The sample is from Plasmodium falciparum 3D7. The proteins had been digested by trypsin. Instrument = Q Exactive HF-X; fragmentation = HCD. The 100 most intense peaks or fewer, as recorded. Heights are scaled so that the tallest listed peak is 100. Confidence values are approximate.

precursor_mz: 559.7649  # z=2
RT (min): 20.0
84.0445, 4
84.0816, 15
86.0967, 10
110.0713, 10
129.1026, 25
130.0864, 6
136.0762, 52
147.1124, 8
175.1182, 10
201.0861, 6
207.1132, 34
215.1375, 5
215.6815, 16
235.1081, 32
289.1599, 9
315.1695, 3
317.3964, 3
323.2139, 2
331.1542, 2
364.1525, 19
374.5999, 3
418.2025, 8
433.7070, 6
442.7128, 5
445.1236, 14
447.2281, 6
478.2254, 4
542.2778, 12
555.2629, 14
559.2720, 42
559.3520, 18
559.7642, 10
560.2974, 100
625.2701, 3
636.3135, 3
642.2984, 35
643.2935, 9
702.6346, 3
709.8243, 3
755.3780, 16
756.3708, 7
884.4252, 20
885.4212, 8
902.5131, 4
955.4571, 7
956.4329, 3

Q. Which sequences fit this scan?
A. YAELSHENR - near certain, 99%

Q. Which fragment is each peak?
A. 175.1182 is y1 | 289.1599 is y2 | 418.2025 is y3 | 555.2629 is y4 | 642.2984 is y5 | 755.3780 is y6 | 884.4252 is y7 | 442.7128 is y7(2+) | 955.4571 is y8 | 478.2254 is y8(2+) | 235.1081 is b2 | 364.1525 is b3 | 625.2701 is y5-NH3 | 433.7070 is y7-H2O(2+) | 207.1132 is a2 | 559.7642 is precursor(2+) | 201.0861 is internal AE | 84.0445 is immonium E-H2O | 86.0967 is immonium L/I | 110.0713 is immonium H | 136.0762 is immonium Y | 885.4212 is y7+i

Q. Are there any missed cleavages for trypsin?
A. Missed cleavages: none.

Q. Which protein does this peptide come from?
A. Rhoptry neck protein 2 (PF3D7_1452000, Q8IKV6), residues 1850 to 1858.

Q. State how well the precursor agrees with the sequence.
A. Against the calculated m/z of 559.7649, the error is 0.0 ppm.

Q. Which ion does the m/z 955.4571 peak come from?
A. The signal at m/z 955.4571 corresponds to y8, namely the last 8 residues (AELSHENR), charge 1+.